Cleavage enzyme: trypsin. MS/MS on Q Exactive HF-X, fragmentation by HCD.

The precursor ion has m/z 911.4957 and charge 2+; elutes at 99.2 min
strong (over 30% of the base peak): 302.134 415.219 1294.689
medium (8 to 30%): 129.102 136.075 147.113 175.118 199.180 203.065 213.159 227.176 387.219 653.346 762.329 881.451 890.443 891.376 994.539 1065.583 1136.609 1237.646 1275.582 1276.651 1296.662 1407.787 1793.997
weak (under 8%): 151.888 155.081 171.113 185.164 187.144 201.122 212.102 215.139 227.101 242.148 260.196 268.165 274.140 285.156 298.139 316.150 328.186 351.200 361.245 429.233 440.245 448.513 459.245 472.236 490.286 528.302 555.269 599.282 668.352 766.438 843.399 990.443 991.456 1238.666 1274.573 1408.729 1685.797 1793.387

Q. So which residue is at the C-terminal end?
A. K, that is, lysine.

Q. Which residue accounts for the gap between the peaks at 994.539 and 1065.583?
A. Gap of 71.044 observed, consistent with residue mass 71.037 for alanine (A).

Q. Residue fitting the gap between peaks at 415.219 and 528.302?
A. Taking the difference yields 113.083, in agreement with leucine or isoleucine (L/I), residue mass 113.084.

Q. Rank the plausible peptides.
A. SDVLLGTAALDIYETLK [secure]

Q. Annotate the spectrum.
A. 129.102 is y1-H2O, 136.075 is imm(Y), 147.113 is y1, 171.113 is int. LG, 185.164 is int. VL-CO, 187.144 is int. TL-CO, 199.180 is int. LL-CO, 203.065 is b2, 213.159 is int. VL, 215.139 is int. TL, 227.176 is int. LL, 260.196 is y2, 274.140 is a3, 302.134 is b3, 328.186 is int. DVL, 361.245 is y3, 415.219 is b4, 490.286 is y4, 528.302 is b5, 653.346 is y5, 668.352 is b7-H2O, 766.438 is y6, 881.451 is y7, 994.539 is y8, 1065.583 is y9, 1136.609 is y10, 1237.646 is y11, 1294.689 is y12, 1407.787 is y13
Probable second peptide in the scan: ICDPGLTAFEPEALGNLVEGMDFHR [z=3] - 175.118 is y1, 459.245 is y3, 599.282 is b6, 762.329 is y6, 891.376 is y7, 990.443 is y8